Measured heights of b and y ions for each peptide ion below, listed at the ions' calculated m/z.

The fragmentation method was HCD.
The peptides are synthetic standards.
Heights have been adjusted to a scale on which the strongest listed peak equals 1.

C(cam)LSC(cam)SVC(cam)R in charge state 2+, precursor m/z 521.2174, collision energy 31
881.3968,0.10 (y7);
768.3127,1.00 (y6);
681.2807,0.24 (y5);
521.2501,0.48 (y4);
434.2180,0.07 (y3);
384.6600,0.01 (y6²⁺);
361.1540,0.12 (b3);
335.1496,0.08 (y2);
274.1220,0.21 (b2);
175.1190,0.10 (y1)

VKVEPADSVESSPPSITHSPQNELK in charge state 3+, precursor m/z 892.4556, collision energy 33
1750.8606,0.06 (y16);
1622.8271,0.07 (b16);
1621.8180,0.08 (y15);
1534.7860,0.10 (y14);
1447.7540,0.57 (y13);
1350.7012,0.32 (y12);
1253.6484,0.08 (y11);
1228.6056,0.21 (b12);
1224.5980,0.10 (y23²⁺);
1175.0638,0.05 (y22²⁺);
1141.5735,0.03 (b11);
1110.5426,0.36 (y21²⁺);
1062.0162,0.03 (y20²⁺);
1054.5415,0.23 (b10);
1053.5323,0.29 (y9);
1026.4977,0.04 (y19²⁺);
968.9842,0.09 (y18²⁺);
952.4847,0.25 (y8);
925.4989,0.13 (b9);
875.9340,0.07 (y16²⁺);
826.4305,0.10 (b8);
815.4258,0.48 (y7);
811.9172,0.06 (b16²⁺);
811.4127,0.07 (y15²⁺);
767.8966,0.07 (y14²⁺);
739.3985,0.10 (b7);
728.3937,0.68 (y6);
724.3806,1.00 (y13²⁺);
675.8542,0.13 (y12²⁺);
663.3328,0.02 (b13²⁺);
631.3409,0.04 (y5);
627.3279,0.02 (y11²⁺);
624.3715,0.03 (b6);
583.8118,0.02 (y10²⁺);
527.7744,0.07 (b10²⁺);
527.2698,0.07 (y9²⁺);
503.2824,0.11 (y4);
476.7460,0.10 (y8²⁺);
456.2816,0.40 (b4);
413.7189,0.03 (b8²⁺);
389.2395,0.05 (y3);
327.2391,0.38 (b3);
260.1969,0.26 (y2);
228.1707,0.62 (b2);
147.1128,0.18 (y1)

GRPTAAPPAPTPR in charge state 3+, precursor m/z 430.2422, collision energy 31
735.4148,0.17 (y7);
638.3621,0.69 (y6);
554.3045,1.00 (b6);
541.3093,0.13 (y5);
483.2674,0.34 (b5);
470.2722,0.37 (y4);
368.2110,0.51 (y7²⁺);
326.1823,0.11 (b7²⁺);
319.6847,0.13 (y6²⁺);
277.6559,0.09 (b6²⁺);
272.1717,0.05 (y2);
235.6397,0.05 (y4²⁺);
175.1190,0.39 (y1)